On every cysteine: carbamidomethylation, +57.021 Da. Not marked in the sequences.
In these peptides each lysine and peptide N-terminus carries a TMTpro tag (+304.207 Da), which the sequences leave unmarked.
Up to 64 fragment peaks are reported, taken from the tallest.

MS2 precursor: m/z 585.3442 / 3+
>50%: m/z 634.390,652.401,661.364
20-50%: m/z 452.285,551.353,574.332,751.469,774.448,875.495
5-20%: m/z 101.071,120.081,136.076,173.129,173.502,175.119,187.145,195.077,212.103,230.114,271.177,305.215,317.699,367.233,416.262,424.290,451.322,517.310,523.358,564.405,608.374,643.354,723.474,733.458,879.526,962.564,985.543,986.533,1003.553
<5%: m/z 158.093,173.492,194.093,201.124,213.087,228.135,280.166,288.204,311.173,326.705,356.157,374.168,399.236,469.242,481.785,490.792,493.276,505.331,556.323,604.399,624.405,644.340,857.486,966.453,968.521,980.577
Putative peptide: FVTVQTISGTGALR (confidence 99%)
Modified residues: only the fixed ones; Calculated mass: 1753.0059 Da; Precursor error: +2.8 ppm; Intensity explained: 82%; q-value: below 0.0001; Source protein: Aspartate aminotransferase, mitochondrial (Got2, P05202); Position in protein: 126-139; Species: Mus musculus; Precursor neutral mass: 1753.011 Da; Residues the ladder does not order: G11-A12
What each peak is: 101.07 Imm-Q, 120.08 Imm-F, 158.09 y1-NH3, 173.13 internal VT-CO, 175.12 y1, 201.12 internal VT, 212.10 internal QT-H2O, 228.14 internal VQ, 230.11 internal QT, 271.18 y2-NH3, 288.20 y2, 305.22 cleaved tag, 399.24 y4-NH3, 416.26 y4, 424.29 a1, 452.29 b1, 493.28 y10-H2O 2+, 517.31 y5, 523.36 a2, 551.35 b2, 556.32 y6-H2O, 574.33 y6, 624.41 a3, 634.39 b3-H2O, 643.35 y7-H2O, 644.34 y7-NH3, 652.40 b3, 661.36 y7, 723.47 a4, 733.46 b4-H2O, 751.47 b4, 774.45 y8, 857.49 y9-H2O, 875.50 y9, 879.53 b5, 962.56 b6-H2O, 980.58 b6, 985.54 y10-H2O, 986.53 y10-NH3, 1003.55 y10

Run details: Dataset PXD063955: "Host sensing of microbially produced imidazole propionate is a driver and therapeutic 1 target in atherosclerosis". Organism(s): Mus musculus. The proteins were cleaved with trypsin. Spectra were acquired by HCD fragmentation; the instrument was Orbitrap Fusion.